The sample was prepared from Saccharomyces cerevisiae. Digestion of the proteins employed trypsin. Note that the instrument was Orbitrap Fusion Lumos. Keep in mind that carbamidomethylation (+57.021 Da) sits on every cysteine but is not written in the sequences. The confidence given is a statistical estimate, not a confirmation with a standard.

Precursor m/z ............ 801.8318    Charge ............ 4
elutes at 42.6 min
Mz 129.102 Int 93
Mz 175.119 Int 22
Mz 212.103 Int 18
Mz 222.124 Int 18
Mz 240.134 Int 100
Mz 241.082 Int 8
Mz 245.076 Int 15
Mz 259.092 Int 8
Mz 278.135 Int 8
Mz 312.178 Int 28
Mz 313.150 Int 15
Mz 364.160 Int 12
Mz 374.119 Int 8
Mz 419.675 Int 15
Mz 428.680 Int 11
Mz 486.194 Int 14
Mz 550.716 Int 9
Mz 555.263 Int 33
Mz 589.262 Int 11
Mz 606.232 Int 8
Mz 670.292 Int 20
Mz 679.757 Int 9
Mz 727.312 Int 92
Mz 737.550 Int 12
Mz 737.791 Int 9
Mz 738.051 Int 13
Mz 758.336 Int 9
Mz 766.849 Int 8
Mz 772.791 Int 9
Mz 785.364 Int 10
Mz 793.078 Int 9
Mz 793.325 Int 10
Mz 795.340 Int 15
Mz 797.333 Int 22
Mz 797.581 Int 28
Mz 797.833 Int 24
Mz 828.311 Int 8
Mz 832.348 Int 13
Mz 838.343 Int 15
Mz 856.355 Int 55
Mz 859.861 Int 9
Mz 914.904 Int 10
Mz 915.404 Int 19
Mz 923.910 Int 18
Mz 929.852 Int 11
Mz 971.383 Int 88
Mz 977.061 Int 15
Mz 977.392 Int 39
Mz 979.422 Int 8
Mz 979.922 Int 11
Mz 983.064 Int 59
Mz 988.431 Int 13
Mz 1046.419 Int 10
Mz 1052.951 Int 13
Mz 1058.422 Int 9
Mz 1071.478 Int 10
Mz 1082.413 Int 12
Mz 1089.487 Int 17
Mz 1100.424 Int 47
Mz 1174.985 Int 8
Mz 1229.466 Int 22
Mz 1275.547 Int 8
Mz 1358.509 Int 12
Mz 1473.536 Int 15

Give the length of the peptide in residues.
Residue count: 27.

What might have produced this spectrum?
EKPNTFEQDKEGEQADEEEDEGDNEHR
Reliability: 0.98

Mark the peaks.
m/z 175.12: y_1+
m/z 312.18: y_2+
m/z 555.26: y_4+
m/z 278.14: y_4++
m/z 670.29: y_5+
m/z 727.31: y_6+
m/z 364.16: y_6++
m/z 856.36: y_7+
m/z 428.68: y_7++
m/z 971.38: y_8+
m/z 486.19: y_8++
m/z 1100.42: y_9+
m/z 550.72: y_9++
m/z 1229.47: y_10+
m/z 1358.51: y_11+
m/z 679.76: y_11++
m/z 1473.54: y_12+
m/z 772.79: y_13++
m/z 929.85: y_16++
m/z 1058.42: y_18++
m/z 983.06: y_25+++
m/z 737.55: y_25++++
m/z 1089.49: b_9+
m/z 766.85: b_13++
m/z 923.91: b_16++
m/z 988.43: b_17++
m/z 1052.95: b_18++
m/z 1174.99: b_20++
m/z 838.34: y_7-H2O+
m/z 419.68: y_7-H2O++
m/z 1082.41: y_9-H2O+
m/z 606.23: y_10-H2O++
m/z 828.31: y_14-NH3++
m/z 240.13: b_2-H2O+
m/z 1071.48: b_9-H2O+
m/z 758.34: b_13-NH3++
m/z 914.90: b_16-H2O++
m/z 915.40: b_16-NH3++
m/z 979.42: b_17-H2O++
m/z 979.92: b_17-NH3++
m/z 797.33: parent-H2O++++
m/z 797.58: parent-NH3++++
m/z 212.10: internal PN
m/z 241.08: internal EE-H2O
m/z 245.08: internal DE
m/z 259.09: internal EE
m/z 313.15: internal PNT
m/z 374.12: internal DEE
m/z 589.26: internal PNTFE
m/z 797.83: parent-NH3++++ isotope